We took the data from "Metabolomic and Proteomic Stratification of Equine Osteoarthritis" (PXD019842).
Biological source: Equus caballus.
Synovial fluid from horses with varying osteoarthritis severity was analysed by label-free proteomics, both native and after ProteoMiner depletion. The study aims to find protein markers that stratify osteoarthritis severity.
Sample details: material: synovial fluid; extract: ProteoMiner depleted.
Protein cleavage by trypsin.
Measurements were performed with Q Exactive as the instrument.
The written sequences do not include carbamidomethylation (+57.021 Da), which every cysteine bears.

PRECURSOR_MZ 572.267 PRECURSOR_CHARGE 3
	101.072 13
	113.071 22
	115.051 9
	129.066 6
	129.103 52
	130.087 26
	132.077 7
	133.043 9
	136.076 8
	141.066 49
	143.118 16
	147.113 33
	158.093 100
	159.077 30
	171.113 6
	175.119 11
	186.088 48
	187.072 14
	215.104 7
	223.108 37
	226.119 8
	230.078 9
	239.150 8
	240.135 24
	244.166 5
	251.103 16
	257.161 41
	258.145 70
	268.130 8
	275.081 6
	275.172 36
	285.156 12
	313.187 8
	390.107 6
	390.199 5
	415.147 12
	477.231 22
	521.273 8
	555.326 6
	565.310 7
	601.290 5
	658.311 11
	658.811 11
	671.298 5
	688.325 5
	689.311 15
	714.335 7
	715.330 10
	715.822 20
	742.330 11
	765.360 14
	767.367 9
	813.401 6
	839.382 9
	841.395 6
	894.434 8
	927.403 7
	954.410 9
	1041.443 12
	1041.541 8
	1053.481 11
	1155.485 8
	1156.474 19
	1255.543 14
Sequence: NAVDNCPRVPN(deam)SDQK
Estimated probability: 98%
PTMs: deamidation on N11
Intensity explained: 61%
Protein match: Cartilage oligomeric matrix protein (COMP, F6U3D3)
Organism: Equus caballus
Neutral mass: 1713.779 Da
Order not fixed by the main ion series: N1-A2, P7-V9, P10-N11
Ions assigned: 147.113 y1+, 275.172 y2+, 390.199 y3+, 477.231 y4+, 689.311 y6+, 1041.541 y9+, 521.273 y9++, 601.290 y10++, 658.311 y11++, 715.822 y12++, 765.360 y13++, 186.088 b2+, 285.156 b3+, 129.103 y1-H2O+, 130.087 y1-NH3+, 258.145 y2-NH3+, 671.298 y6-H2O+, 268.130 b3-NH3+, 158.093 a2+, 257.161 a3+, 143.118 internal AV-CO, 171.113 internal AV, 215.104 internal VD, 230.078 internal DN, 275.081 internal NC, 390.107 internal DNC, 415.147 internal PN(deam)SD, 565.310 internal PRVPN(deam), 101.072 imm. Q, 133.043 imm. C(cam), 658.811 y11++ isotope